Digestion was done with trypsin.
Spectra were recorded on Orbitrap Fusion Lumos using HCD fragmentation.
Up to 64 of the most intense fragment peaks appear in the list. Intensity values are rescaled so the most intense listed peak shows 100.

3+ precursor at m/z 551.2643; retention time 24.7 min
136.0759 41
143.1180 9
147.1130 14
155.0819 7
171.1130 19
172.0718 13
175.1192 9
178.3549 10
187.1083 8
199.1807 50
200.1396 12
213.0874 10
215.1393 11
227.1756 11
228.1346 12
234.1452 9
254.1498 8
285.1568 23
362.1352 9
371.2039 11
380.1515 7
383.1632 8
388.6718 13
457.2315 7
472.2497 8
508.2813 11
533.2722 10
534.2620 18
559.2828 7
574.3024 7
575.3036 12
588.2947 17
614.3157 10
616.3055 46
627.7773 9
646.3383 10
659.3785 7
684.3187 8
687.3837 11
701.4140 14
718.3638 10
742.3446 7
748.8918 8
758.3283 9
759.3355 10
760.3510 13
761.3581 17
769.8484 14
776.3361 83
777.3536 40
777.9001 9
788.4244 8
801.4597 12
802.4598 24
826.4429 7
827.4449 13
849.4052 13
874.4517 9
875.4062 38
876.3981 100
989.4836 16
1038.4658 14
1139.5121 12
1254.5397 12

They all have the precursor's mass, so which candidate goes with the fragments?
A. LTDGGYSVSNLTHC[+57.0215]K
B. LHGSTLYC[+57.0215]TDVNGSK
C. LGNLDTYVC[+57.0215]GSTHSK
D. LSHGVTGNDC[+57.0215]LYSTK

C, namely LGNLDTYVC[+57.0215]GSTHSK.

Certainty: 99%
Peak assignments: 776.34 [y7] | 616.31 [y6] | 136.08 [imm. Y] | 875.41 [y8] | 285.16 [b3] | 171.11 [b2] | 1038.47 [y9] | 769.85 [y14²⁺] | 147.11 [y1] | 388.67 [y7²⁺] | 760.35 [b7-NH3] | 172.07 [internal GN] | 1254.54 [y11] | 200.14 [internal NL-CO] | 1139.51 [y10] | 228.13 [internal NL] | 371.20 [y3] | 614.32 [b6] | 627.78 [y11²⁺] | 758.33 [y7-H2O] | 234.15 [y2] | 143.12 [a2] | 684.32 [y12²⁺] | 472.25 [y4] | 559.28 [y5]